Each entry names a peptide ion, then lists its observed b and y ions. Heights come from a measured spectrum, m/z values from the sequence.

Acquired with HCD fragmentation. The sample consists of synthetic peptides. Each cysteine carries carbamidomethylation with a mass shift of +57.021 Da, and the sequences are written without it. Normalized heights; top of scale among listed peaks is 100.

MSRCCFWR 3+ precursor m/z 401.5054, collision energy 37
175.119 = 100 y1
536.234 = 52 y7++
361.198 = 32 y2
828.328 = 28 y5
508.267 = 17 y3
668.297 = 15 y4
492.718 = 7 y6++
535.212 = 2 b4

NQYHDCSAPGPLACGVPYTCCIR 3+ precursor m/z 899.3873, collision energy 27
969.428 = 100 y7
976.358 = 33 b8
485.218 = 24 y7++
860.902 = 14 y15++
706.307 = 12 b13++
1125.518 = 11 y9
670.788 = 10 b12++
1285.549 = 9 y10
814.833 = 7 b15++
1130.432 = 7 b10
614.246 = 7 b11++
709.312 = 6 y5
864.367 = 6 b16++
1356.586 = 5 y11
1411.606 = 4 b13
872.375 = 3 y6
1727.726 = 3 b16
565.720 = 3 b10++
783.865 = 3 y13++
1068.496 = 3 y8
786.322 = 3 b14++
1340.569 = 3 b12
905.321 = 3 b7
608.264 = 2 y4
175.119 = 2 y1
818.289 = 2 b6
658.258 = 2 b5
534.752 = 2 y8++
543.231 = 1 b4
243.109 = 1 b2
448.234 = 1 y3
1628.658 = 1 b15
488.683 = 1 b8++
896.421 = 1 y16++
643.278 = 1 y10++
812.376 = 1 y14++
1469.670 = 1 y12
406.172 = 1 b3
1073.411 = 1 b9
1571.637 = 1 b14
537.209 = 1 b9++
288.203 = 1 y2
1623.744 = 1 y14

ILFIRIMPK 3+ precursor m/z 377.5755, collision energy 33
244.166 = 100 y2
147.113 = 55 y1
757.475 = 49 y6
904.544 = 37 y7
452.775 = 35 y7++
643.429 = 35 b5
644.391 = 18 y5
509.318 = 7 y8++

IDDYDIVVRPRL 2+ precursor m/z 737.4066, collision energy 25
680.865 = 100 y11++
623.351 = 86 y10++
565.838 = 56 y9++
426.793 = 44 y7++
385.256 = 8 y3
671.859 = 7 b11++
622.235 = 6 b5
229.118 = 5 b2
370.250 = 4 y6++
1089.557 = 3 b9
344.145 = 3 b3
735.320 = 3 b6
739.494 = 2 y6
541.357 = 2 y4
484.306 = 2 y8++
507.209 = 2 b4
852.578 = 2 y7
640.425 = 1 y5
834.388 = 1 b7
933.456 = 1 b8
967.605 = 1 y8

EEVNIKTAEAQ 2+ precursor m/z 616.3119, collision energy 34
147.076 = 100 y1
259.092 = 48 b2
218.114 = 40 y2
647.336 = 28 y6
874.463 = 13 y8
472.204 = 10 b4
760.420 = 9 y7
973.531 = 7 y9
358.161 = 7 b3
585.288 = 7 b5
1014.510 = 3 b9
1085.547 = 3 b10
519.241 = 2 y5
814.430 = 2 b7
347.156 = 2 y3
418.193 = 1 y4
713.383 = 1 b6

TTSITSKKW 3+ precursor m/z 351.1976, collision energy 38
333.192 = 100 y2
649.367 = 46 y5
461.287 = 25 y3
548.319 = 22 y4
205.097 = 14 y1
325.187 = 13 y5++
203.103 = 12 b2
762.451 = 4 y6
381.729 = 3 y6++
274.663 = 3 y4++
425.245 = 3 y7++
403.219 = 2 b4
849.483 = 2 y7

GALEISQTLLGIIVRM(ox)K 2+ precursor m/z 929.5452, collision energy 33
371.193 = 100 b4
832.507 = 74 y7
242.150 = 52 b3
945.591 = 49 y8
1374.814 = 46 y12
662.402 = 37 y5
1159.723 = 34 y10
1058.675 = 30 y9
484.277 = 23 b5
450.249 = 20 y3
1287.782 = 20 y11
549.318 = 19 y4
687.911 = 16 y12++
744.453 = 12 y13++
571.309 = 12 b6
775.486 = 12 y6
1487.898 = 11 y13
800.415 = 11 b8
913.499 = 10 b9
808.974 = 10 y14++
865.516 = 8 y15++
294.148 = 6 y2
699.367 = 5 b7
1026.583 = 4 b10
644.394 = 4 y11++
1083.604 = 3 b11
1196.688 = 3 b12
147.113 = 3 y1
1616.940 = 2 y14
580.365 = 1 y10++
856.492 = 1 b16++
129.066 = 1 b2

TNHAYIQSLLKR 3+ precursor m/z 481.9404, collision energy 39
175.119 = 100 y1
616.414 = 91 y5
416.298 = 63 y3
587.257 = 58 b5
424.194 = 54 b4
744.473 = 37 y6
529.382 = 34 y4
353.157 = 33 b3
303.214 = 27 y2
700.341 = 19 b6
857.557 = 11 y7
1091.657 = 9 y9
216.098 = 8 b2
1020.620 = 6 y8
265.195 = 5 y4++
614.862 = 4 y10++

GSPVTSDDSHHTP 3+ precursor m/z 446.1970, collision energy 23
596.765 = 100 y11++
498.704 = 59 y9++
548.239 = 58 y10++
145.061 = 29 b2
116.071 = 28 y1
289.638 = 15 y5++
996.402 = 14 y9
347.151 = 8 y6++
217.118 = 7 y2
448.181 = 6 y8++
354.177 = 4 y3

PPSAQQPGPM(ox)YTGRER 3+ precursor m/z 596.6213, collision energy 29
845.902 = 100 y15++
590.282 = 56 y10++
797.376 = 52 y14++
753.860 = 16 y13++
609.299 = 14 b6
718.341 = 13 y12++
654.312 = 12 y11++
175.119 = 11 y1
481.241 = 8 b5
807.372 = 7 b15++
513.245 = 6 y8++
763.373 = 6 b8
195.113 = 6 b2
282.145 = 5 b3
353.182 = 4 b4
541.756 = 4 y9++
781.395 = 3 y6
304.162 = 2 y2
1007.461 = 2 b10
391.201 = 2 y6++
618.332 = 2 y5
706.352 = 1 b7

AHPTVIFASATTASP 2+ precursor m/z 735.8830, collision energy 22
678.351 = 100 b14++
203.103 = 55 y2
116.071 = 36 y1
634.835 = 27 b13++
209.103 = 24 b2
1355.695 = 20 b14
1268.663 = 18 b13
548.793 = 12 b11++
1096.579 = 11 b11
599.317 = 10 b12++
837.462 = 9 b8
619.356 = 9 b6
995.531 = 6 b10
766.425 = 5 b7
924.494 = 5 b9
506.272 = 4 b5
274.140 = 4 y3
498.269 = 4 b10++
375.187 = 4 y4
476.235 = 3 y5
1197.626 = 3 b12
462.751 = 2 b9++
1262.663 = 2 y13
852.410 = 2 y9
547.272 = 2 y6
705.341 = 2 y8
419.235 = 1 b8++

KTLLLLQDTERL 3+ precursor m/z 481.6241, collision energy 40
633.320 = 100 y5
518.293 = 78 y4
569.402 = 76 b5
761.379 = 58 y6
456.318 = 54 b4
288.203 = 29 y2
417.246 = 27 y3
343.234 = 19 b3
132.102 = 12 y1
682.486 = 11 b6
874.463 = 9 y7
230.150 = 9 b2
259.650 = 3 y4++
494.277 = 1 y8++

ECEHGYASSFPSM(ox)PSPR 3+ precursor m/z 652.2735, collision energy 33
787.377 = 100 y7
456.257 = 79 y4
394.192 = 79 y7++
690.324 = 37 y6
847.304 = 22 b7
776.267 = 20 b6
603.292 = 18 y5
1021.368 = 16 b9
1168.436 = 10 b10
556.182 = 10 b4
467.726 = 10 y8++
934.336 = 9 b8
613.203 = 9 b5
272.172 = 7 y2
175.119 = 7 y1
700.319 = 6 y13++
302.150 = 5 y5++
424.156 = 5 b7++
228.632 = 4 y4++
359.204 = 2 y3
290.081 = 2 b2
419.123 = 1 b3

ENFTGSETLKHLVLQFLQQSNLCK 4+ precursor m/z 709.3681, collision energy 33
621.302 = 100 y5
877.420 = 91 y7
307.143 = 87 y2
749.361 = 86 y6
244.093 = 68 b2
849.446 = 36 b15++
534.270 = 33 y4
785.417 = 31 b14++
990.504 = 27 y8
420.228 = 27 y3
147.113 = 26 y1
1137.572 = 22 y9
922.981 = 21 b16++
391.161 = 19 b3
679.341 = 18 b12++
728.875 = 13 b13++
492.209 = 9 b4
864.460 = 6 y22+++
622.799 = 6 b11++